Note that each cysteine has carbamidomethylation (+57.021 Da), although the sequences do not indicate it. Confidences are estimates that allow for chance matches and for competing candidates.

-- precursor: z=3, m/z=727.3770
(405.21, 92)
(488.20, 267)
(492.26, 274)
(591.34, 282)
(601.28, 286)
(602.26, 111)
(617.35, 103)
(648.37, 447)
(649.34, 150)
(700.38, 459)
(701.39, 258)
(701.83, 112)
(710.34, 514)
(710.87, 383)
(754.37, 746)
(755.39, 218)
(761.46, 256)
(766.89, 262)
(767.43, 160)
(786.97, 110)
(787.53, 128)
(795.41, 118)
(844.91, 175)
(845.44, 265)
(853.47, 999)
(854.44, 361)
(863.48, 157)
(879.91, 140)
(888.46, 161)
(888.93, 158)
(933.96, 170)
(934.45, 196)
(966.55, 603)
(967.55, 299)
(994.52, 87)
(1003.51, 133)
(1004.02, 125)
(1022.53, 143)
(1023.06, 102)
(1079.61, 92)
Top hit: EALPVQTQFYGNALGVSMVR (very likely)
PTMs: none
Theoretical neutral mass: 2179.1096 Da
Intensity explained: 31%
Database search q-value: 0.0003
Protein: TetH (tetH, A4ZV25)
Position in protein: 131-150
Species: Acidithiobacillus caldus
Neutral mass: 2179.109 Da
Order not fixed by the main ion series: E1-L3, P4-A13, M18-R20
Fragment ions: 405.21 [y3], 492.26 [y4], 591.34 [y5], 648.37 [y6], 649.34 [y6 isotope], 710.34 [b13++], 761.46 [y7], 766.89 [b14++], 795.41 [b15++], 844.91 [b16++], 888.46 [b17++], 934.45 [y17++], 994.52 [b19-H2O++], 1003.51 [y10 or b19++]

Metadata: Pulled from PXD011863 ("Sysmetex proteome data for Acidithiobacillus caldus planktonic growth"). The analysed material came from Acidithiobacillus caldus. The sample: material: planktonic cells. The protease used was trypsin. The mass spectrometer used for acquisition was LTQ Orbitrap Elite. Expect fragment mass errors of up to 0.5 m/z.